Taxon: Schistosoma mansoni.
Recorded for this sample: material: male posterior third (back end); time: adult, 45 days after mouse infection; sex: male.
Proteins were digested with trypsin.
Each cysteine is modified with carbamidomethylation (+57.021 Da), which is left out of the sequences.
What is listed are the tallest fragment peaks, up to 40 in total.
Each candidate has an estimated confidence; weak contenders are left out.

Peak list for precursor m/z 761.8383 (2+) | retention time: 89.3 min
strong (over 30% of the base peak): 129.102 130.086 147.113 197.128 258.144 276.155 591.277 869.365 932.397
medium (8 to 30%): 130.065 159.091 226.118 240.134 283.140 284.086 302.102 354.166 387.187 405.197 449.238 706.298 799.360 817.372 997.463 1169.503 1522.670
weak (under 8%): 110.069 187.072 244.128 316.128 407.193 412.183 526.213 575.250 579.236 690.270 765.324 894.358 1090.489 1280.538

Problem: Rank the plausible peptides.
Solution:
- [-17.0265]-QLEGDKYDWEEK	very high

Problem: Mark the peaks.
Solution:
ion	m/z
y1-H2O	129.10
y2-H2O	258.14
y1	147.11
b8	932.40
y1-NH3	130.09
a2	197.13
y6	869.37
y2	276.16
y4	591.28
immonium W	159.09
y3-H2O	387.19
prec	1522.67
b7-H2O	799.36
y9	1169.50
y7	997.46
b7	817.37
y5	706.30
b3	354.17
y3	405.20
int. DK	244.13
y10-H2O	1280.54
b5	526.21
int. DKY	407.19
int. WE	316.13
int. EG	187.07

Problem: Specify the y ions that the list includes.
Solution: y1, y2, y3, y4, y5, y6, y7 and y9.